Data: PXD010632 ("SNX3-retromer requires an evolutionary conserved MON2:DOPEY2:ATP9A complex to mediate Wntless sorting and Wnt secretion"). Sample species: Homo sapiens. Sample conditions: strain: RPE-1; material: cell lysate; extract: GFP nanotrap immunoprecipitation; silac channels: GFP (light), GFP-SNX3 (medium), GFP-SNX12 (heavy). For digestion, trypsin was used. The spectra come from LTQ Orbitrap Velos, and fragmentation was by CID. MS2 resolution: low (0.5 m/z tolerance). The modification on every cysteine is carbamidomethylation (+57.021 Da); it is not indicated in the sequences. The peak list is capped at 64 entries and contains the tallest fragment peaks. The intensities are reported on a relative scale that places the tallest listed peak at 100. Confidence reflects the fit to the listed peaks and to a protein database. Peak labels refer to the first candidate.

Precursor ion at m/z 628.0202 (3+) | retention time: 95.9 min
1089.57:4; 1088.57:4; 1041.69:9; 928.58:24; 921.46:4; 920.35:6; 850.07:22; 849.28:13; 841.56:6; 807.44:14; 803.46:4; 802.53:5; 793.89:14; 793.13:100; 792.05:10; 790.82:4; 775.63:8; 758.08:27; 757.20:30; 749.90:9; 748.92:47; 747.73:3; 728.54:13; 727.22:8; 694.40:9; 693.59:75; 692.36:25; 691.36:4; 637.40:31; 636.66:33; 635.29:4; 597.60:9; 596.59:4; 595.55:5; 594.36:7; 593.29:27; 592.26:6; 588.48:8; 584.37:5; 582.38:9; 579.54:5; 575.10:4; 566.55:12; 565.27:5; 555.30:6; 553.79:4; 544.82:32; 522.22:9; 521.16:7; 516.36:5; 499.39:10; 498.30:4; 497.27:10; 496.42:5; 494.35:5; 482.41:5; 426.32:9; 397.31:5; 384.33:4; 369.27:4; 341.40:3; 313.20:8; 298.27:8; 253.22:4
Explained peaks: 426.32 y3 +QLR[+10.0083] | 555.30 y4 +E | 692.36 y5 +H | 807.44 y6 +D | 920.35 y7 +I | 496.42 y8 2+ +A | 1088.57 y9 +P | 544.82 y9 2+ | 588.48 y10 2+ +S | 636.66 y11 2+ +P | 693.59 y12 2+ +L | 757.20 y13 2+ +Q | 369.27 b4 | 497.27 b5 +Q | 593.29 b6-NH3 | 582.38 a6 | 793.13 y14 2+ or b15 2+ | 849.28 y15 2+ or b16 2+ | 498.30 b5 isotope | 594.36 b6-NH3 isotope | 921.46 y7 isotope
Top candidate: ALIAQLPSPAIDHEQLR[+10.0083] (99%)
PTMs: a heavy SILAC label on R17 | Formula: C77[13C]6H138N20[15N]4O25 | Calculated monoisotopic mass: 1881.0348 Da | Precursor mass error: +2.1 ppm | Explained intensity: 52% | Bond coverage: 11 of 16 | Protein: Microtubule-actin cross-linking factor 1, isoforms 6/7 (MACF1, O94854) | Position in protein: 1928-1944 | Organism: Homo sapiens | Measured neutral mass: 1881.039 Da | Stretches of unproven order: A1-A4, Q15-R17